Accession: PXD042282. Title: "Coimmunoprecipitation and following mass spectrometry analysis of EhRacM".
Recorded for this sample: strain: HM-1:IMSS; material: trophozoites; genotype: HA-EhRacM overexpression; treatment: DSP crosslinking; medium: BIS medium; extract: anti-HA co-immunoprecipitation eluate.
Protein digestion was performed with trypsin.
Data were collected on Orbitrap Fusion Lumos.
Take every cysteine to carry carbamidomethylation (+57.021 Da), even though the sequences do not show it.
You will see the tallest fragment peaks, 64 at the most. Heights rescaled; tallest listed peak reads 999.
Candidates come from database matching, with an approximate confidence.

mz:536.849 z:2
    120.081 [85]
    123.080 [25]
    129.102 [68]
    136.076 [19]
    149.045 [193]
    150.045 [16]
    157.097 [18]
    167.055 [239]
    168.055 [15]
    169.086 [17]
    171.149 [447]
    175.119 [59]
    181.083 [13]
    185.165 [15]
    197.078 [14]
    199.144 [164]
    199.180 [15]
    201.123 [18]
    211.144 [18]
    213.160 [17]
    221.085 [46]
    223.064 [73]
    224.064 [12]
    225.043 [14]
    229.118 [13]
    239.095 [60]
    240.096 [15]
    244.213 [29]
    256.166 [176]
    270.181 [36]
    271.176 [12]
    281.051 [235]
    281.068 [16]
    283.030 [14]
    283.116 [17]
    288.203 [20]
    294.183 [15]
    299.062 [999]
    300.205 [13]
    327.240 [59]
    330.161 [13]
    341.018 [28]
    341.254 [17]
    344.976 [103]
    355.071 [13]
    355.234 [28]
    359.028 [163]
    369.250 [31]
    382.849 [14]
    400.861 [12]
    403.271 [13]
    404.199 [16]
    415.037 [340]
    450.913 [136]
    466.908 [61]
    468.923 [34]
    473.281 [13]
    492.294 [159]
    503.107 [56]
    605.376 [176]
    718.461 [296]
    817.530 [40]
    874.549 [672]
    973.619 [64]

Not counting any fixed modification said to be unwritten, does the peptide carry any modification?
Negative.

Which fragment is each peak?
175.119 [y(1)]; 288.203 [y(2)]; 492.294 [y(4)]; 605.376 [y(5)]; 718.461 [y(6)]; 817.530 [y(7)]; 874.549 [y(8)]; 973.619 [y(9)]; 199.144 [b(2)]; 256.166 [b(3)]; 355.234 [b(4)]; 271.176 [y(2)-NH3]; 171.149 [a(2)]; 327.240 [a(4)]; 129.102 [internal-VG-CO]; 157.097 [internal-VG]; 185.165 [internal-VL-CO]; 213.160 [internal-VL]; 270.181 [internal-GVL]; 369.250 [internal-VGVL]; 120.081 [imm F]

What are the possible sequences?
VVGVLLGFIR (0.99)

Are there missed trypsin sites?
No, none.